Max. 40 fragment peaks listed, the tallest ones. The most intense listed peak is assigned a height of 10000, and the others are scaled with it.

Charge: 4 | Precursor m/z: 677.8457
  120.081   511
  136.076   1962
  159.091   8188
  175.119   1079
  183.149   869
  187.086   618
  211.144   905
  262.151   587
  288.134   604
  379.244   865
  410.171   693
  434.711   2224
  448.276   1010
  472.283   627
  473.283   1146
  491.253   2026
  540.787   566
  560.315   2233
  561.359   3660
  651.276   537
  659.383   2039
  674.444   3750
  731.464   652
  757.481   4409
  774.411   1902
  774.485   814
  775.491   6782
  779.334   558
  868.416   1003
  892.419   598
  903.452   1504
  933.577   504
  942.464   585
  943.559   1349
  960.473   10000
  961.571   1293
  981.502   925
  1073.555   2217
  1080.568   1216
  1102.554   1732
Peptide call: [TMT6plex]-HGWEELVYYTVPLIQEMESR (prob. 90%)
Modified residues: a TMT 6/10/11-plex tag on the N-terminus
Share of listed intensity explained: 31%
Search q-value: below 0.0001
Residues the ladder does not order: H1-E5, Y8-V11, P12-L13, E16-E18
Identified fragments:
  120.081   511 [unassigned]
  136.076   1962 [imm. Y]
  159.091   8188 [imm. W]
  175.119   1079 [y1]
  183.149   869 [unassigned]
  187.086   618 [unassigned]
  211.144   905 [unassigned]
  262.151   587 [y2]
  288.134   604 [unassigned]
  379.244   865 [unassigned]
  410.171   693 [unassigned]
  434.711   2224 [b5 2+]
  448.276   1010 [unassigned]
  472.283   627 [unassigned]
  473.283   1146 [unassigned]
  491.253   2026 [b6 2+]
  540.787   566 [b7 2+]
  560.315   2233 [unassigned]
  561.359   3660 [unassigned]
  651.276   537 [y5]
  659.383   2039 [unassigned]
  674.444   3750 [unassigned]
  731.464   652 [unassigned]
  757.481   4409 [unassigned]
  774.411   1902 [unassigned]
  774.485   814 [unassigned]
  775.491   6782 [unassigned]
  779.334   558 [y6]
  868.416   1003 [b5]
  892.419   598 [y7]
  903.452   1504 [unassigned]
  933.577   504 [unassigned]
  942.464   585 [unassigned]
  943.559   1349 [unassigned]
  960.473   10000 [unassigned]
  961.571   1293 [unassigned]
  981.502   925 [b6]
  1073.555   2217 [unassigned]
  1080.568   1216 [b7]
  1102.554   1732 [y9]
Probably mixed in: [TMT6plex]-FALITWIGEDVSGLQR (3+, m/z 678.71): 448.276 = b2 | 473.283 = y4 | 560.315 = y5 | 561.359 = b3 | 659.383 = y6 | 674.444 = b4 | 774.411 = y7 | 775.491 = b5 | 903.452 = y8 | 960.473 = y9 | 961.571 = b6 | 1073.555 = y10

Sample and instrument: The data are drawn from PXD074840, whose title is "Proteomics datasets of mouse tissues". Organism(s): Mus musculus. Sample details: strain: C57BL/6N; sex: male and female mixed in TMT set. The peptides come from proteins digested with trypsin. Measured on Orbitrap Exploris 240 (HCD).